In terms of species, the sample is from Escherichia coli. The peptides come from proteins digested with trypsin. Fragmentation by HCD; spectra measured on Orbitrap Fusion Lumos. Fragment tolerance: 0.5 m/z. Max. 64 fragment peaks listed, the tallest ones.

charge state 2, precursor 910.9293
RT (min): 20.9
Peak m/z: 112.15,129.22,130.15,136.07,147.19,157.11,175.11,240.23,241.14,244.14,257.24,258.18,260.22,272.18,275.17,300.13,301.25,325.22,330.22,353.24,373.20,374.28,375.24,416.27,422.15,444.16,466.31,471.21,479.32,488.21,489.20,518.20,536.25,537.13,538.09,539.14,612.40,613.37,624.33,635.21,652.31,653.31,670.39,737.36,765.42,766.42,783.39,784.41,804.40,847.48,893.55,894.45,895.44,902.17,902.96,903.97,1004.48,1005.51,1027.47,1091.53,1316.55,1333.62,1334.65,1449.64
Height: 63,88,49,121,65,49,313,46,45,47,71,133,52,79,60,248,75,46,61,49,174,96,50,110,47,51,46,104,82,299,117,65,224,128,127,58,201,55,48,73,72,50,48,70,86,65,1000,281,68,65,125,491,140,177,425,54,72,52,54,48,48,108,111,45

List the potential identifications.
* RTDDQNSPLYIGNGDR 0.99

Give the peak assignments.
129.22 -> a1; 136.07 -> Y immonium; 157.11 -> y1-H2O; 175.11 -> y1; 240.23 -> b2-H2O; 258.18 -> b2; 272.18 -> y2-H2O; 330.22 -> y3-NH3; 373.20 -> b3; 444.16 -> y4-NH3; 471.21 -> b4-NH3; 488.21 -> b4; 489.20 -> b4 isotope; 518.20 -> y5; 652.31 -> b11++; 902.17 -> p-H2O++; 1004.48 -> y9; 1005.51 -> y9 isotope; 1027.47 -> b9; 1091.53 -> y10; 1316.55 -> y12-NH3; 1333.62 -> y12; 1334.65 -> y12 isotope

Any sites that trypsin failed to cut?
After R1; 1 in total.

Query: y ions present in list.
y1, y5, y9, y10 and y12.

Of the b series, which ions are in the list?
b2, b3, b4, b9 and b11.

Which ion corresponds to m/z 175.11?
At m/z 175.11: y1, corresponding to the last residue (R), charge 1+.